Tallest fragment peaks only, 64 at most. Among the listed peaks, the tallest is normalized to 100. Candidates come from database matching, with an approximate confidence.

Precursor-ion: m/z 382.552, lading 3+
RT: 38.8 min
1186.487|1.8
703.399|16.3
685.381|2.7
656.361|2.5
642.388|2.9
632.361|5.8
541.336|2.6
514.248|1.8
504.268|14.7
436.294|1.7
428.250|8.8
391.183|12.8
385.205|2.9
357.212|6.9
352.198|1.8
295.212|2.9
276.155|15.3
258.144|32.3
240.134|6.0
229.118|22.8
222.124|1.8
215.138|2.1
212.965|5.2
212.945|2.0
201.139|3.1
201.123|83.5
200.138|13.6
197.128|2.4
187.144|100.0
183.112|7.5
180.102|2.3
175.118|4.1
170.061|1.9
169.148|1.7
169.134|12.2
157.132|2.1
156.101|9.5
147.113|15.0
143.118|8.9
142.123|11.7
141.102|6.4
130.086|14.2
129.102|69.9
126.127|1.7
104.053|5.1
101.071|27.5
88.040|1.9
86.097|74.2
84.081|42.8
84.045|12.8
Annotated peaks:
84.045	imm(E-H2O)
84.081	imm(K-NH3)
86.097	imm(L/I)
88.040	imm(D)
129.102	y1-H2O
130.086	y1-NH3
147.113	y1
187.144	a2
197.128	b2-H2O
200.138	internal-AK
201.123	internal-ID-CO
215.138	b2
229.118	internal-ID
258.144	y2-H2O
276.155	y2
357.212	internal-KLD
391.183	y3
428.250	internal-DLAK
504.268	y4
632.361	y5
642.388	b6
685.381	y6-H2O
703.399	y6
Peptide call: TIDLAKLDEK
How sure: 0.80
Could also be: TIDIAKLDEK (prob. 0.15)
These differ only by I and L, which have the same mass.

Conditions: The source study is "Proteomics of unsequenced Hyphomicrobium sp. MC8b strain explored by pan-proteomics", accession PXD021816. The material is from Hyphomicrobium sp. MC8b. Conditions of this sample: strain: MC8b; material: cells; medium: mineral minimal medium; time: exponential phase; genome: PRJEB40967. The digestion used trypsin. The spectra were recorded on Q Exactive HF.